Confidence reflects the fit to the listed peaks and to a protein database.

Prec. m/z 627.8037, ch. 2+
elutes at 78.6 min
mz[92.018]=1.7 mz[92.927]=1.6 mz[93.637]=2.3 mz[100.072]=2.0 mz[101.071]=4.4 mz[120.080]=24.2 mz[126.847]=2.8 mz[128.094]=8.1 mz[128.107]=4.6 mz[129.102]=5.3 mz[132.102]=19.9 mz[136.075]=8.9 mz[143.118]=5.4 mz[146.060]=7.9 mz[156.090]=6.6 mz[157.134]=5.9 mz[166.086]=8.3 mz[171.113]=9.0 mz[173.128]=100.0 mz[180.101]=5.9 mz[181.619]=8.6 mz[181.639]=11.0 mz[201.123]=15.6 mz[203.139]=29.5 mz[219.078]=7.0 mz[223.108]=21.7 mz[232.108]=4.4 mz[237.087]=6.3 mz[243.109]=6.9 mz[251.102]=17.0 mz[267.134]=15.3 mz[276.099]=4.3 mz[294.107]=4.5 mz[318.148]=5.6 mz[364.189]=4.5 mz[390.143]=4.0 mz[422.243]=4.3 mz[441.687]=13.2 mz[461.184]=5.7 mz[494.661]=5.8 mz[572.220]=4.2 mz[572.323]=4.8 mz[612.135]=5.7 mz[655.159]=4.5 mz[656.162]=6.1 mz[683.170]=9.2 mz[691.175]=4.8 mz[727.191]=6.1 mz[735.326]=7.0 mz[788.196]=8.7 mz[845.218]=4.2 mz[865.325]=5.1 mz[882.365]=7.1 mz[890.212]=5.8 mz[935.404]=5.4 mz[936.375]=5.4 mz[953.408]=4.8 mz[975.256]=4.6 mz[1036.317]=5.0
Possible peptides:
1) SYLENQM[Oxidation]AVAL	99%
Modifications: oxidation on M7; Formula: C54H87N13O19S; Monoisotopic mass: 1253.5962 Da; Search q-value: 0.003; Precursor neutral mass: 1253.593 Da; Stretches of unproven order: S1-Y2, E4-Q6
Annotated peaks: 101.07 immonium Q | 132.10 y1+ | 136.08 immonium Y | 203.14 y2+ | 223.11 a2+ | 251.10 b2+ | 318.15 internal M[Oxidation]AV | 364.19 b3+ | 390.14 internal NQM[Oxidation] | 461.18 internal NQM[Oxidation]A | 735.33 b6+ | 882.37 b7+ | 936.38 b8-NH3+ | 953.41 b8+

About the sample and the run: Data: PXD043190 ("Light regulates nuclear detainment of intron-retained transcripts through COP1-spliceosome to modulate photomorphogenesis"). Sample species: Arabidopsis thaliana. The sample: genotype: DCS1 overexpression (YFP tag); treatment: immunoprecipitation bait DCS1 (YFP tag). Enzyme: trypsin. Instrument used: Orbitrap Fusion. Fragmentation used: HCD.